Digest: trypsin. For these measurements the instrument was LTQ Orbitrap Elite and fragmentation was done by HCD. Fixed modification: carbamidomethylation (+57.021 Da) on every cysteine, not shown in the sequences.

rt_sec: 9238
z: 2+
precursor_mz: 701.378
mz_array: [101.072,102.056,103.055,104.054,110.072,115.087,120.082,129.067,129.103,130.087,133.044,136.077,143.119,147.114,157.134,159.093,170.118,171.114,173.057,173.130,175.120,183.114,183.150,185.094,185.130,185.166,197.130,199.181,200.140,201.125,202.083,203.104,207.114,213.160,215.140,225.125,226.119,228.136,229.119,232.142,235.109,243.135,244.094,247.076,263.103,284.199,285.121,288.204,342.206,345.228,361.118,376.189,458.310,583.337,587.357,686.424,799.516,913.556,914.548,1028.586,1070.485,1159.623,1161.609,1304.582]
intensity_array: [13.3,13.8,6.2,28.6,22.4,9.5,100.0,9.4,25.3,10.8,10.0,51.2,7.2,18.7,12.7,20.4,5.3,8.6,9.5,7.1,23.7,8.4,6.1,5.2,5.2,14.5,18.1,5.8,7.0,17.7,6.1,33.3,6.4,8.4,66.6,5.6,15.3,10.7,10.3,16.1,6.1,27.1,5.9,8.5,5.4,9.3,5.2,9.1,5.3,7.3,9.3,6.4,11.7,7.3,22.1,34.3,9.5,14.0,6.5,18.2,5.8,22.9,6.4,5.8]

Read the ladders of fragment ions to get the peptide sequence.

For the precursor at m/z 701.378 in charge state 2+, the neutral mass is 1400.741 Da.

y series, C-terminal residue first, counted from water plus a proton (19.018):
y1 175.120: +156.102 = R
y2 232.142: +57.022 = G
y3 345.228: +113.086 = L/I
y4 458.310: +113.082 = L/I
y5 587.357: +129.047 = E
y6 686.424: +99.067 = V
y7 799.516: +113.092 = L/I
y8 913.556: +114.040 = N
y9 1028.586: +115.030 = D
y10 1159.623: +131.037 = M
Whole peptide (MH+) minus the last y ion: 242.13 = possibly E + L/I, or K + N (order not shown)

Partial sequence: [242.13 Da]MDNLVELLGR. Any L could be I.

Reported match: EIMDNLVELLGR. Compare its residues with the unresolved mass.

EI weighs 242.127, for the gap of 242.13.
Total: 1400.733 Da calculated, 1400.741 Da from the precursor.

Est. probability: 99%
Assigned peaks: 175.120 = y1+; 232.142 = y2+; 345.228 = y3+; 458.310 = y4+; 587.357 = y5+; 686.424 = y6+; 799.516 = y7+; 913.556 = y8+; 1028.586 = y9+; 1159.623 = y10+; 243.135 = b2+; 225.125 = b2-H2O+; 102.056 = a1+; 215.140 = a2+; 284.199 = int(LLG); 342.206 = int(LVE); 361.118 = int(MDN); 104.054 = imm M